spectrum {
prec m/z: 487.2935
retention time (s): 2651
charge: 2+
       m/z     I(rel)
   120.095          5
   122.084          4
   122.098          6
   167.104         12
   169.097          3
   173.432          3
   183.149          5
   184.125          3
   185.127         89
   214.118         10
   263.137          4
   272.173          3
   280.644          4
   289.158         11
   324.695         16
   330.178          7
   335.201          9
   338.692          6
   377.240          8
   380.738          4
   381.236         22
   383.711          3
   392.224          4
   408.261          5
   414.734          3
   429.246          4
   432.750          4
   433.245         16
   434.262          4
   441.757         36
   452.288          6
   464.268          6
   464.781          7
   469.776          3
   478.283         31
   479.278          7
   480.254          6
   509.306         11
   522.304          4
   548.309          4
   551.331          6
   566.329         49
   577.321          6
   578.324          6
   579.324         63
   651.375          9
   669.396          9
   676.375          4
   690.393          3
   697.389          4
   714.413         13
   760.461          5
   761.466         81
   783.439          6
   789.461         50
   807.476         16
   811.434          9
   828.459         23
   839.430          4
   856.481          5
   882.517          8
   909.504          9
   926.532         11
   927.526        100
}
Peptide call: R(+10.01)QGGLGPIR(+10.01) - fairly high, 95%
Modifications: a heavy SILAC label on R1 and a heavy SILAC label on R9
Molecular formula: C28[13C]12H72N8[15N]8O11
Protein: Peroxiredoxin-4 (PRDX4, Q13162)
Position in protein: 165-173
Taxon: Homo sapiens
Identified fragments:
ion	m/z
y1	185.127
b7-NH3²⁺	330.178
b7²⁺	338.692
y4	452.288
precursor-H2O²⁺	478.283
b5	522.304
a6	551.331
b6	579.324
b7	676.375
a8	761.466
b8	789.461
y8	807.476

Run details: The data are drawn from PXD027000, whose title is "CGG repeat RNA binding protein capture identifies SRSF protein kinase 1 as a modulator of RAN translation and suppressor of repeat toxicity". Sample origin: Homo sapiens. Recorded for this sample: strain: HEK293T; material: cells; extract: FLAG pull-down of PP7-tagged RNA. Enzyme used for proteolysis: trypsin. The peptide ions were fragmented by HCD; the mass spectrometer was Orbitrap Fusion.